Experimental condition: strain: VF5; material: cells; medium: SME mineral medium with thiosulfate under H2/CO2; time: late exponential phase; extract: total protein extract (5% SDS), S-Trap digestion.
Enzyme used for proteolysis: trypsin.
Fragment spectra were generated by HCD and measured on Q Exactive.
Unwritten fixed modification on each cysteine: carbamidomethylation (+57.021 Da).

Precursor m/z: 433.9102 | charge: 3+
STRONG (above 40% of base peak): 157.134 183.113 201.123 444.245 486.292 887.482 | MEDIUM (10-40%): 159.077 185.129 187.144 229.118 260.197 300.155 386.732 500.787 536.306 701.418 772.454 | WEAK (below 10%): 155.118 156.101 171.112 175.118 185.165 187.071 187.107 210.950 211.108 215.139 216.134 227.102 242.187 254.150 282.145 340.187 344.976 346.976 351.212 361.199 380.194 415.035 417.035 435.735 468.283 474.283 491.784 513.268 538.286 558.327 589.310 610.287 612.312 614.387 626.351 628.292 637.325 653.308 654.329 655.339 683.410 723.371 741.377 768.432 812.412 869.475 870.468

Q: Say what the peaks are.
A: 260.197 y2 +IK, 486.292 y4 +PE, 614.387 y5 +K, 701.418 y6 +S, 351.212 y6++, 772.454 y7 +A, 386.732 y7++, 887.482 y8 +D, 444.245 y8++, 500.787 y9++ +L, 536.306 y10++ +A, 229.118 b2 +EV, 300.155 b3 +A, 242.187 y2-H2O, 468.283 y4-H2O, 683.410 y6-H2O, 869.475 y8-H2O, 435.735 y8-NH3++, 491.784 y9-H2O++, 211.108 b2-H2O, 282.145 b3-H2O, 201.123 a2, 157.134 int. AL-CO, 159.077 int. AS, 171.112 int. VA, 185.129 int. AL, 187.071 int. DA, 216.134 int. SK, 227.102 int. PE, 340.187 int. PEI

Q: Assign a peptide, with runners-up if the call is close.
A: EVALDASKPEIK
ID confidence: confident

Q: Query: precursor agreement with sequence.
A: With a calculated m/z of 433.9100, the error comes to +0.5 ppm.

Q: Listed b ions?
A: b2 and b3.

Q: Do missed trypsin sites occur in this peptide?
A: None were missed.

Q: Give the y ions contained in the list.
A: y2, y4, y5, y6, y7, y8, y9 and y10.